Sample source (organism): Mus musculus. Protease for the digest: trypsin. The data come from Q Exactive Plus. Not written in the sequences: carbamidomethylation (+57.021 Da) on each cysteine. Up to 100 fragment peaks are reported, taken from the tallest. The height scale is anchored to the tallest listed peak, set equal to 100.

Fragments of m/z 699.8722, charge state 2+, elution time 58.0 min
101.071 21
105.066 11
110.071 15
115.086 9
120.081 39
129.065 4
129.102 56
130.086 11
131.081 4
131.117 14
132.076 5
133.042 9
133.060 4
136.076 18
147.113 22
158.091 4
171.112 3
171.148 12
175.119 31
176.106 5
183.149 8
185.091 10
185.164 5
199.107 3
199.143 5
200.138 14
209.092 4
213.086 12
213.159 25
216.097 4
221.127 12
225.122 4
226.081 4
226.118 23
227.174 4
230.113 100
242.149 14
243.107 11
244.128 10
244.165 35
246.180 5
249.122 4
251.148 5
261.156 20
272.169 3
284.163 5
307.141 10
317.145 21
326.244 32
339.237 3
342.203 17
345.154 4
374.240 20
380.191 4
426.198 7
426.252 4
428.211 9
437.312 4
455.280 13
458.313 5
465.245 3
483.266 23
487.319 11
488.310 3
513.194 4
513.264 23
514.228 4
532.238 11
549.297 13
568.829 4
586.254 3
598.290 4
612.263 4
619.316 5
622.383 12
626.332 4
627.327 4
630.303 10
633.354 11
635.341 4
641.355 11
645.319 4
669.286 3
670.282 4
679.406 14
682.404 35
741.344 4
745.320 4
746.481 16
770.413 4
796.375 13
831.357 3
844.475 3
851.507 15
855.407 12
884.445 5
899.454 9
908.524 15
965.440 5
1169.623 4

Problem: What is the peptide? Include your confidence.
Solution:
1) FTNQGPIKPVSPN (very high, 99%)

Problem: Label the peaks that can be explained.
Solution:
y1 133.06
y2 230.11
y3 317.15
y5 513.26
y6 641.36
y8 851.51
y8²⁺ 426.25
y9 908.52
y12²⁺ 626.33
b2 249.12
b11 1169.62
y2-NH3 213.09
b3-H2O 345.15
b7-NH3 741.34
b9-H2O²⁺ 483.27
a2 221.13
int(PIK) 339.24
imm. Q 101.07
imm. F 120.08

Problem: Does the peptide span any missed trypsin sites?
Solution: Zero.

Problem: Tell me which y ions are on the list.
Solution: y1, y2, y3, y5, y6, y8, y9 and y12.